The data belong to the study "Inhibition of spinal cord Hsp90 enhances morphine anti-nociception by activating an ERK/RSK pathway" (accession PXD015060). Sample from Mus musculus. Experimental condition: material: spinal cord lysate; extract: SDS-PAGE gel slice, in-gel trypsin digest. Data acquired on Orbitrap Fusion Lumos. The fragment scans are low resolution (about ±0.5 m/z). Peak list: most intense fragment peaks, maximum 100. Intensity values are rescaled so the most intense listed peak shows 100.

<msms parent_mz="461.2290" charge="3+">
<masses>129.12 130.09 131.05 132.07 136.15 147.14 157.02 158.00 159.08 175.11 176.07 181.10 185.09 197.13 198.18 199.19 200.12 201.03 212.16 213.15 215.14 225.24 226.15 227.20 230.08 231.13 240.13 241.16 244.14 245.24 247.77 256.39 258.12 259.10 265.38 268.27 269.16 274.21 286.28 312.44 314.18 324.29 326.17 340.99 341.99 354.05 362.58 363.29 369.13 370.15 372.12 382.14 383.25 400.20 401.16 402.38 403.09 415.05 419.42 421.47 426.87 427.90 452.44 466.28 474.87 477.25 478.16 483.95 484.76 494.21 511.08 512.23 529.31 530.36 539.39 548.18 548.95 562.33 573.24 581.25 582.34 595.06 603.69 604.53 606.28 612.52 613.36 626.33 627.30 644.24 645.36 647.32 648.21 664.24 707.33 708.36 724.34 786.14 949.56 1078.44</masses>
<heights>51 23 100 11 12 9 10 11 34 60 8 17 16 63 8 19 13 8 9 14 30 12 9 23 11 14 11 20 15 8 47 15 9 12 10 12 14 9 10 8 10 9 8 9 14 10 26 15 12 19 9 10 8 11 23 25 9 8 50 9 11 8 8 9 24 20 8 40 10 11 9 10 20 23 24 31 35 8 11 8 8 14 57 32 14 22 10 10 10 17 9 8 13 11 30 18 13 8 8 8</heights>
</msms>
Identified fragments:
mz,ion
175.11,y1 +R
258.12,b2 +EK
724.34,b6
362.58,b6++
419.42,b7++ +L
1078.44,b9 +QI
240.13,b2-H2O
370.15,b7-H3PO4++
230.08,a2
Best hit: EKGS[+79.9663]IELQIER
Assignment confidence: more likely than not
Other possibilities: ERDQAYTARDR picked at isotope +1 [less likely]